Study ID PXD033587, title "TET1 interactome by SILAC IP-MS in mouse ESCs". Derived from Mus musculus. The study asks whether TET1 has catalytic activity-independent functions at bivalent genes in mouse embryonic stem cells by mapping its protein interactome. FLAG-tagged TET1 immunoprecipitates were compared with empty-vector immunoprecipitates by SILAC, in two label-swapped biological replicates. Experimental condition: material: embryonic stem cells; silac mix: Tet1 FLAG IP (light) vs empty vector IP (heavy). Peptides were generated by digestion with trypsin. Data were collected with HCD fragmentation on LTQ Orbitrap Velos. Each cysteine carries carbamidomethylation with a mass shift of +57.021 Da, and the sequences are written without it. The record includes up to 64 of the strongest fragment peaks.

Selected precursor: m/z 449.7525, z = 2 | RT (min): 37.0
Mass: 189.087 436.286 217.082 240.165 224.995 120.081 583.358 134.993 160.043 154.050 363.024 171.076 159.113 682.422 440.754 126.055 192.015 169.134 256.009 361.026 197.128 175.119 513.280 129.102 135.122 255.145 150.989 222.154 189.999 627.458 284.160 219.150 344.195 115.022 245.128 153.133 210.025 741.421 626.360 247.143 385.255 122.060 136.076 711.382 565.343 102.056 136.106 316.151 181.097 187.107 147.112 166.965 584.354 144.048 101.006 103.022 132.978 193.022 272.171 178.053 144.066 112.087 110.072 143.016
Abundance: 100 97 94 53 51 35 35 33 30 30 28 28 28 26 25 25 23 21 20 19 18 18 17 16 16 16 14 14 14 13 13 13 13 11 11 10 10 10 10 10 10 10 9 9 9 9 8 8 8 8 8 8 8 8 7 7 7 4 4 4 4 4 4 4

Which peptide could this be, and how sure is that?
SEVFPVSK[+6.0201]
Estimated probability: 0.99
Competing matches: none close

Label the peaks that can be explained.
102.056: Imm-E; 120.081: Imm-F; 135.122: y1-H2O; 136.106: y1-NH3; 153.133: y1; 159.113: internal VS-CO; 169.134: internal PV-CO; 187.107: internal VS; 189.087: a2; 197.128: internal PV; 217.082: b2; 219.150: internal VF-CO; 222.154: y2-H2O; 240.165: y2; 245.128: internal FP; 247.143: internal VF; 284.160: internal PVS; 316.151: b3; 344.195: internal VFP; 436.286: y4; 565.343: y5-H2O; 583.358: y5; 682.422: y6

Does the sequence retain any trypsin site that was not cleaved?
Missed cleavages: none.

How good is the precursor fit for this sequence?
Compared with the calculated m/z (449.7524), the error amounts to +0.1 ppm.

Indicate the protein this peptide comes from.
Telomere-associated protein RIF1 (Rif1, Q6PR54), residues 536 to 543.